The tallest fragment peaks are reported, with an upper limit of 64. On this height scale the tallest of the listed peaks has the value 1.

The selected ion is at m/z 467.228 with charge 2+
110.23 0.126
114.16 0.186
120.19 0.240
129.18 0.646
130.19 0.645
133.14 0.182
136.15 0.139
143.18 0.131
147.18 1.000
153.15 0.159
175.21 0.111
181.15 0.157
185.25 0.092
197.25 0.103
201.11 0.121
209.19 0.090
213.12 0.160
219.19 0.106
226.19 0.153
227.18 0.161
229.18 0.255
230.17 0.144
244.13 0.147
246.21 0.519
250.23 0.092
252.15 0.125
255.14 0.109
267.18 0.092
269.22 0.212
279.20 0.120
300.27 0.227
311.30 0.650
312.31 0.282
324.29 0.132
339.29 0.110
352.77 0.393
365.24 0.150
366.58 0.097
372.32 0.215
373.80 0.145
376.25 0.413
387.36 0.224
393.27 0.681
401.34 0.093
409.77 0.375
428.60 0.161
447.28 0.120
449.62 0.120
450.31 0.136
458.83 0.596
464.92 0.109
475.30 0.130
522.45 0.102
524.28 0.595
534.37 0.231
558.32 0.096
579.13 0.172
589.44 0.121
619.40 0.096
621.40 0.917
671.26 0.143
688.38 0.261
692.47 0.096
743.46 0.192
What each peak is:
147.18: y1
246.21: y2
393.27: y3
524.28: y4
621.40: y5
311.30: y5^2
352.77: y6^2
409.77: y7^2
688.38: b6
129.18: y1-H2O
229.18: y2-NH3
376.25: y3-NH3
213.12: b2-NH3
671.26: b6-NH3
120.19: Imm-F
Possible identities:
- DNT[-18.0106]PMFVK - high, 90%
Modified residues: dehydration on T3 | Theoretical neutral mass: 932.4426 Da | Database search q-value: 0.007 | Stretches of unproven order: none

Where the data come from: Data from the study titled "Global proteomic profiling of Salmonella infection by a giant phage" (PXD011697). Sample details: organism: Salmonella enterica serovar Typhimurium; material: cells; medium: M9CA medium with glucose. enzyme=trypsin. Instrument = Orbitrap Fusion Lumos. Fragment tolerance: 0.5 m/z.